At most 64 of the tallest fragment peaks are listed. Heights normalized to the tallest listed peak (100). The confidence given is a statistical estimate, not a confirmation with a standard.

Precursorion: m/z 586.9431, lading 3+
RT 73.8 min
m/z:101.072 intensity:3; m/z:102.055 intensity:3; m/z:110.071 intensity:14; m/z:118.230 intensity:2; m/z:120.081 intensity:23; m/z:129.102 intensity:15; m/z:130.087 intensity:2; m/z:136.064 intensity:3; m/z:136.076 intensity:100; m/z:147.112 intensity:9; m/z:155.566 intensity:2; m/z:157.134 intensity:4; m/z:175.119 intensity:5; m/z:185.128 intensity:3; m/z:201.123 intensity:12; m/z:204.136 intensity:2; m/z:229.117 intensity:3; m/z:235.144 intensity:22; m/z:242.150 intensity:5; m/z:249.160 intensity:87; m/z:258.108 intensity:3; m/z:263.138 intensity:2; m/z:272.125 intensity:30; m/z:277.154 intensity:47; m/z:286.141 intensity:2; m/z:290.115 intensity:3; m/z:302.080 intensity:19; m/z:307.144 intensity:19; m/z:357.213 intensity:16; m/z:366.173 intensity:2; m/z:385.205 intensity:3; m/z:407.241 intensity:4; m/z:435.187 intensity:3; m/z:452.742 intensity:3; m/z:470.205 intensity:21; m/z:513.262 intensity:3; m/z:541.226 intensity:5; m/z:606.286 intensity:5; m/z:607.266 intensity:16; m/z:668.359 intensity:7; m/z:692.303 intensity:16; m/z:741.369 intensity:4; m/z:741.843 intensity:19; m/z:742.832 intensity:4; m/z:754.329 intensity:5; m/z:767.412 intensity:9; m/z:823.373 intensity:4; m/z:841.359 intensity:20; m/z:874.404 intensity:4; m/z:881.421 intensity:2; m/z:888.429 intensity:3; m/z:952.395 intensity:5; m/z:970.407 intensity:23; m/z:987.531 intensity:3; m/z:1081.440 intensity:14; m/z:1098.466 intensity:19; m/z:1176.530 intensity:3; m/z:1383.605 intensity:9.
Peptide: IYVGDIQESFHYC(cam)K, secure
Modifications: carbamidomethylation on C13 | Molecular formula: C80H115N19O24S | Monoisotopic mass: 1757.8083 Da | Error: -0.5 ppm | Intensity explained: 85% | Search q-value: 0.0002 | Neutral mass: 1757.807 Da
Fragment ions:
* 101.072 = imm Q
* 102.055 = imm E
* 110.071 = imm H
* 120.081 = imm F
* 129.102 = y1-18
* 130.087 = y1-17
* 136.076 = imm Y
* 147.112 = y1
* 201.123 = int DI-28
* 229.117 = int DI
* 235.144 = int YV-28
* 242.150 = int IQ
* 249.160 = a2
* 258.108 = int QE
* 263.138 = int YV
* 272.125 = int VGD
* 277.154 = b2
* 286.141 = int GDI
* 290.115 = y2-17
* 307.144 = y2
* 385.205 = int VGDI
* 435.187 = int YVGD
* 470.205 = y3
* 541.226 = y8-17^2
* 606.286 = y9^2
* 607.266 = y4
* 692.303 = y11^2
* 741.843 = y12^2
* 754.329 = y5
* 823.373 = y13^2
* 841.359 = y6
* 952.395 = y7-18
* 970.407 = y7
* 1081.440 = y8-17
* 1098.466 = y8
* 1383.605 = y11

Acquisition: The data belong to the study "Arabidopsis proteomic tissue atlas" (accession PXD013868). Organism: Arabidopsis thaliana. Sample details: strain: Columbia-0; genotype: wild type. The peptides come from proteins digested with trypsin. Recorded with HCD fragmentation (instrument: Q Exactive HF).